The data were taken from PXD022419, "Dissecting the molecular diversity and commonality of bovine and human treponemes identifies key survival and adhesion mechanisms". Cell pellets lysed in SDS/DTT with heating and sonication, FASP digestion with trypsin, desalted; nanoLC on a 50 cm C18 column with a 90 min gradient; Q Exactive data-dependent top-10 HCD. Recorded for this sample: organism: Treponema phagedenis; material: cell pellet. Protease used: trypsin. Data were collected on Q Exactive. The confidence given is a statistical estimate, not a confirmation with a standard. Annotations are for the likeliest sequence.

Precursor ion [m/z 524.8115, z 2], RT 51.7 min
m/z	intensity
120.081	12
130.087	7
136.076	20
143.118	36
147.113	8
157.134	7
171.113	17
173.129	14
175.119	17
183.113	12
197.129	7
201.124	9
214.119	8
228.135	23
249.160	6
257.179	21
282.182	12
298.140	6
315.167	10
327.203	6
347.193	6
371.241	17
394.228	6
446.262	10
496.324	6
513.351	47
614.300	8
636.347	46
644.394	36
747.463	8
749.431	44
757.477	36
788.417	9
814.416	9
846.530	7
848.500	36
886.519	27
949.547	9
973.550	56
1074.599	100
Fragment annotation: 175.119 [y1] | 636.347 [y5] | 749.431 [y6] | 848.500 [y7] | 949.547 [y8] | 201.124 [b2] | 183.113 [b2-H2O] | 282.182 [b3-H2O] | 173.129 [a2] | 136.076 [Y immonium]
Proposed sequence: VTVLGYLQR, 99%
Modified residues: none
Molecular formula: C48H81N13O13
Matched intensity: 28%
Backbone bonds with an ion: 5 of 8
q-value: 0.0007
Precursor neutral mass: 1047.608 Da
Order not fixed by the main ion series: G5-Q8
Likely interfering peptide: AVINVTSEIMPLKR/3 at m/z 524.31, with 171.113 [b2] | 513.351 [y4] | 644.394 [y5] | 757.477 [y6] | 886.519 [y7] | 973.550 [y8] | 1074.599 [y9]